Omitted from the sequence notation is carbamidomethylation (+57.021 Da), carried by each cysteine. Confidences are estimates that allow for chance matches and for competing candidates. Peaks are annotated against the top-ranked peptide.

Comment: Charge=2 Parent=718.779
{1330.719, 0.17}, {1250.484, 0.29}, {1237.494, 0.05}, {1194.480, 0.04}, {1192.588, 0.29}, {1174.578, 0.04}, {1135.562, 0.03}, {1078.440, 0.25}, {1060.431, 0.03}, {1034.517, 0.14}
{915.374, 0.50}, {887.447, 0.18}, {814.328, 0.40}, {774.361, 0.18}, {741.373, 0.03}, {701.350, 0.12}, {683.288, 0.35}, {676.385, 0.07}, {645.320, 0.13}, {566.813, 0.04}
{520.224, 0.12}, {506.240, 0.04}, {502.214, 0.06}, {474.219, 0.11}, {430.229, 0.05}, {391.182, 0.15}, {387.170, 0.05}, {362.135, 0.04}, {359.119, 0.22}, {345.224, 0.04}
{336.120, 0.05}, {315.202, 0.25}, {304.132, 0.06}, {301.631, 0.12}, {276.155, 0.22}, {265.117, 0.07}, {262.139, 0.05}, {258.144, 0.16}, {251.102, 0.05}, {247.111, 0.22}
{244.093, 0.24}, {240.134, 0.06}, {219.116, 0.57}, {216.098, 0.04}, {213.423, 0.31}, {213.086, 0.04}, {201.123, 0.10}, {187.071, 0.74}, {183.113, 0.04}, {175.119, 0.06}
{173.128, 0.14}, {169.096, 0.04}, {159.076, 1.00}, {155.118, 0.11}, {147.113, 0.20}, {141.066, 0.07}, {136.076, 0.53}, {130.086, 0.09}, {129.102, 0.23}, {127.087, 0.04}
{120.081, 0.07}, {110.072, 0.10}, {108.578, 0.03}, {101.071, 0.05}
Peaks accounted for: 147.113 y1+ +K | 276.155 y2+ +E | 391.182 y3+ +D | 520.224 y4+ +E | 683.288 y5+ +Y | 814.328 y6+ +M | 915.374 y7+ +T | 1078.440 y8+ +Y | 1250.484 y10+ +GD | 187.071 b2+ +DA | 244.093 b3+ +G | 359.119 b4+ +D | 129.102 y1-H2O+ | 130.086 y1-NH3+ | 258.144 y2-H2O+ | 502.214 y4-H2O+ | 1060.431 y8-H2O+ | 159.076 a2+ | 216.098 a3+ | 265.117 YT internal | 336.120 GDY internal | 136.076 imm(Y)
Possible identities:
1. DAGDYTMYEDEK, secure, 99%
Share of listed intensity explained: 57%
Bond coverage: 10 of 11
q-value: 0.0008
Observed mass: 1435.543 Da
Cleavage: one end was not made by the enzyme
Residues the ladder does not order: D1-A2

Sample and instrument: The sample under study is from Xenopus laevis. Sample conditions: material: calvaria bone (frontoparietal); time: stage NF60 (metamorphic tadpole). The protease here was trypsin. Instrument used: Q Exactive HF-X. The software merged each recognised isotope cluster into one peak at charge 1.